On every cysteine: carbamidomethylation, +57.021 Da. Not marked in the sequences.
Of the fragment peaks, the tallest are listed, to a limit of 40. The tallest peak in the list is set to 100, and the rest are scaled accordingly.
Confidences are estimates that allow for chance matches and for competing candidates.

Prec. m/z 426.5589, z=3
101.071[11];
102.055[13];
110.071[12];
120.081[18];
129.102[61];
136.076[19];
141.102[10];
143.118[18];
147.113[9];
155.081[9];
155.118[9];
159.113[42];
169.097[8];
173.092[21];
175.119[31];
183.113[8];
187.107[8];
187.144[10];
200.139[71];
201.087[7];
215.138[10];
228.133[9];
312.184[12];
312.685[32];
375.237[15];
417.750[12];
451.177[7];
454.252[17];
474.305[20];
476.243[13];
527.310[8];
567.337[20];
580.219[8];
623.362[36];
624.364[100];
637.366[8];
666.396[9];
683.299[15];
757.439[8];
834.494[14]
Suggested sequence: AEQDPAVLAHAR (99%)
Modified residues: none
Error: +1.9 ppm
Backbone bonds with an ion: 5 of 11
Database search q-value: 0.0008
Observed mass: 1276.655 Da
Annotation: 175.119 y1, 454.252 y4, 567.337 y5, 834.494 y8, 417.750 y8^2, 201.087 b2, 173.092 a2, 101.071 immonium Q, 102.055 immonium E, 110.071 immonium H

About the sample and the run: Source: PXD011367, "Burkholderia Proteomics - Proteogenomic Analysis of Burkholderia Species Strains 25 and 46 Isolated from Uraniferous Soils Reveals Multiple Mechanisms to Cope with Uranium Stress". Sample source (organism): Burkholderia sp. H5.7(2011). Sample conditions: strain: SRS-46; genome: SAMN08567954; material: cells; treatment: uranyl nitrate; dose: 1000 µM uranium; time: 1 day; medium: 4 M medium with 0.04% yeast extract. For digestion, trypsin was used. Instrument used: Q Exactive.